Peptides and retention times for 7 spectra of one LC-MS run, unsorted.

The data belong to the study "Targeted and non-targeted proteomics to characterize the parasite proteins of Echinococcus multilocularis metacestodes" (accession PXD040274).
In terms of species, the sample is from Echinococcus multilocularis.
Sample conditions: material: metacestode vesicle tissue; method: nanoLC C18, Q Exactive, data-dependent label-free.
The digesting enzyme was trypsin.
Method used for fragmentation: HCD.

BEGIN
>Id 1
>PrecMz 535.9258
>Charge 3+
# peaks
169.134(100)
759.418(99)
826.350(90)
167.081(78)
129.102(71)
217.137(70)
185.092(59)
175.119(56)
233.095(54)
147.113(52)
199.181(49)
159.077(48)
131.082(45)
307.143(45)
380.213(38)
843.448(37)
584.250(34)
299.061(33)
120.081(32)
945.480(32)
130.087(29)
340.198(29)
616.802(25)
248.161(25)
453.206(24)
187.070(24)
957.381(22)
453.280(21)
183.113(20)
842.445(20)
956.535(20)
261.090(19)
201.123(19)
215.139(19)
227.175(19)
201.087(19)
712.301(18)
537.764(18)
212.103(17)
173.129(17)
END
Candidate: EMLSAEGEPNKIC[+57.0215]K
Posterior probability: 0.99
Next best: none in contention
Ion assignments:
- y1, 147.113
- y2, 307.143
- y6, 759.418
- y6++, 380.213
- y8, 945.480
- y9++, 537.764
- y11++, 616.802
- b2, 261.090
- y1-H2O, 129.102
- y1-NH3, 130.087
- a2, 233.095
- int. PNK, 340.198
- int. PNKI, 453.280
Retention time: 20.7 min

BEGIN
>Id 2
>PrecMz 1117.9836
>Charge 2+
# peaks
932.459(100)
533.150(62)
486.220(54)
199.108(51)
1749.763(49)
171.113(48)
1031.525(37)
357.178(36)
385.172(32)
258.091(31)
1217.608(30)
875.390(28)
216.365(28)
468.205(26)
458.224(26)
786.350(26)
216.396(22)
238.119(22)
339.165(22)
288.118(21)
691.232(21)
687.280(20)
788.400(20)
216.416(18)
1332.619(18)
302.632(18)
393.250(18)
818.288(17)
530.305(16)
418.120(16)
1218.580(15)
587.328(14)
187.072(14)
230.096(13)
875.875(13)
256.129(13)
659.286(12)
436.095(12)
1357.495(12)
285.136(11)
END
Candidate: TPTGEPC[+57.0215]C[+57.0215]DWVGSGGSGHFVK
Posterior probability: 0.98
Next best: none in contention
Ion assignments:
- y3, 393.250
- y4, 530.305
- y5, 587.328
- y8, 788.400
- y10, 932.459
- y11, 1031.525
- y12, 1217.608
- y13, 1332.619
- y16, 1749.763
- y16++, 875.390
- b2, 199.108
- b4, 357.178
- b5, 486.220
- y10-NH3++, 458.224
- b4-H2O, 339.165
- b5-H2O, 468.205
- a2, 171.113
- int. GE, 187.072
- int. PC[+57.0215]-CO, 230.096
- int. PTG-H2O, 238.119
- int. PTG, 256.129
- int. PC[+57.0215], 258.091
- int. HF, 285.136
- int. TGE, 288.118
- int. PTGE, 385.172
- int. PC[+57.0215]C[+57.0215], 418.120
- int. C[+57.0215]C[+57.0215]D, 436.095
- int. PC[+57.0215]C[+57.0215]D, 533.150
Retention time: 27.2 min

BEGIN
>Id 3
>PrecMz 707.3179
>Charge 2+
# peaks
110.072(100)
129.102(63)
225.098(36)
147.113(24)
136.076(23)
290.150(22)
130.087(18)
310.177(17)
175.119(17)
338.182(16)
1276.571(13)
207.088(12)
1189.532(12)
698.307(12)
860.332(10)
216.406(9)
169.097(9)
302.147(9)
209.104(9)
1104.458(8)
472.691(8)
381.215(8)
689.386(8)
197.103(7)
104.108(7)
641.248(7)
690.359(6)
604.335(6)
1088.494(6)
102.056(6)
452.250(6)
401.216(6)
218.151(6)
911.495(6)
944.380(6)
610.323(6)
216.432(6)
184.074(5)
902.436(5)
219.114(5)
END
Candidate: HSTADEYGTAAYK
Posterior probability: 0.99
Next best: none in contention
Ion assignments:
- y1, 147.113
- y2, 310.177
- y3, 381.215
- y4, 452.250
- y6, 610.323
- y8, 902.436
- y10, 1088.494
- y11, 1189.532
- y12, 1276.571
- b2, 225.098
- b6, 641.248
- b11, 1104.458
- y1-H2O, 129.102
- y1-NH3, 130.087
- b2-H2O, 207.088
- b9-H2O, 944.380
- b9-H2O++, 472.691
- a2, 197.103
- parent-H2O++, 698.307
- immonium E, 102.056
- immonium H, 110.072
- immonium Y, 136.076
Retention time: 17.1 min

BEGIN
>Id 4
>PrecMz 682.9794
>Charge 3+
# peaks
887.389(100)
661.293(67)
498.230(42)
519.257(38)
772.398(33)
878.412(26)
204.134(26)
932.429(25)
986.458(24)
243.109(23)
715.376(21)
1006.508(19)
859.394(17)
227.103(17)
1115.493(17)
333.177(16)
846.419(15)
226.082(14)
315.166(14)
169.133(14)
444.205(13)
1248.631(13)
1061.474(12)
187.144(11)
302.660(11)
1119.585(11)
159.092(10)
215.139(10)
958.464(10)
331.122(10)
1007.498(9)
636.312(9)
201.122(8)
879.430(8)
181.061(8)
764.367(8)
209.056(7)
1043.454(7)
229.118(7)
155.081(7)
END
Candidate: RPEDYPEVEC[+57.0215]GPVWEGK
Posterior probability: 0.99
Next best: none in contention
Ion assignments:
- y2, 204.134
- y3, 333.177
- y4, 519.257
- y6, 715.376
- y7, 772.398
- y8, 932.429
- y9, 1061.474
- b4, 498.230
- b5, 661.293
- b7, 887.389
- b8, 986.458
- b9, 1115.493
- y3-H2O, 315.166
- y9-H2O, 1043.454
- a7, 859.394
- a8, 958.464
- int. GP, 155.081
- int. EV-CO, 201.122
- int. PE, 227.103
- int. EV, 229.118
- immonium W, 159.092
Retention time: 28.7 min

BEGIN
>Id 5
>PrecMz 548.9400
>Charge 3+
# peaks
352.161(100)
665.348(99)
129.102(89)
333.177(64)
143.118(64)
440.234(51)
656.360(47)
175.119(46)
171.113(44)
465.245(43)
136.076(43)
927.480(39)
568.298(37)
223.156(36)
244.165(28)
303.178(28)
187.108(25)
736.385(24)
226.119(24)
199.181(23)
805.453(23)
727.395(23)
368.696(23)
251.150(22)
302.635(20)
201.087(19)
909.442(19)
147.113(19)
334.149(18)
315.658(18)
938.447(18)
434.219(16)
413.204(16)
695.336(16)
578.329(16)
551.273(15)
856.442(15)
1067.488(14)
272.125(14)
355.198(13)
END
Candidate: DVHIIESDAPQHQR
Posterior probability: 0.99
Next best: none in contention
Ion assignments:
- y1, 175.119
- y2, 303.178
- y3, 440.234
- y4, 568.298
- y5, 665.348
- y5++, 333.177
- y6, 736.385
- y6++, 368.696
- y8, 938.447
- y9, 1067.488
- b3, 352.161
- b4, 465.245
- b5, 578.329
- y4-NH3, 551.273
- b3-H2O, 334.149
- a2, 187.108
- int. HI-CO, 223.156
- int. PQ, 226.119
- int. HI, 251.150
Retention time: 18.7 min

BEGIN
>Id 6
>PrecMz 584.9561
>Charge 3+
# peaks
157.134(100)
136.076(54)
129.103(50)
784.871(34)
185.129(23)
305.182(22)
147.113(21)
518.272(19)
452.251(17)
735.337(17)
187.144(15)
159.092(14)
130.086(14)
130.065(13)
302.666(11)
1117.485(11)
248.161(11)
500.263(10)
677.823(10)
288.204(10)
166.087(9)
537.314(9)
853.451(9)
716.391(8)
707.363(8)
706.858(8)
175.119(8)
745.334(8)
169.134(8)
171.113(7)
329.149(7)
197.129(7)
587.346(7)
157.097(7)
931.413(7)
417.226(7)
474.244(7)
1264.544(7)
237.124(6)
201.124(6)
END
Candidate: AIVDQMRDWWFGTK
Posterior probability: 0.99
Next best: none in contention
Ion assignments:
- y1, 147.113
- y2, 248.161
- y3, 305.182
- y4, 452.251
- y10++, 677.823
- y11++, 735.337
- y12++, 784.871
- b2, 185.129
- y1-H2O, 129.103
- y1-NH3, 130.086
- a2, 157.134
- immonium W, 159.092
Retention time: 43.2 min

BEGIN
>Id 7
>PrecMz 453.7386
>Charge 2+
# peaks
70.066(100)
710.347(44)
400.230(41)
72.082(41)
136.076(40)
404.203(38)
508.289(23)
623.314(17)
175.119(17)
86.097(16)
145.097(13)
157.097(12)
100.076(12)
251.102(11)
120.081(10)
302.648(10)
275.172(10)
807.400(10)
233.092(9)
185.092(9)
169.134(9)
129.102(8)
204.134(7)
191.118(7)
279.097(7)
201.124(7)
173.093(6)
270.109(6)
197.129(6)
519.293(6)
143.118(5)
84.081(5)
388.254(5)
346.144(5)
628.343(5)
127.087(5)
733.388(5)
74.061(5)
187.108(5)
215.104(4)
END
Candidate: VPSDGYLR
Posterior probability: 0.99
Next best: none in contention
Ion assignments:
- y1, 175.119
- y4, 508.289
- y5, 623.314
- y6, 710.347
- y7, 807.400
- y7++, 404.203
- b2, 197.129
- a2, 169.134
- int. PS-CO, 157.097
- int. PS, 185.092
- immonium P, 70.066
- immonium V, 72.082
- immonium L/I, 86.097
- immonium Y, 136.076
Further peaks fit a co-eluting peptide: ATDVMLAGK, 2+, precursor 453.24. Ions: b2 173.093, y2 204.134, y3 275.172, y4 388.254, y5 519.293, y7 733.388
Retention time: 19.8 min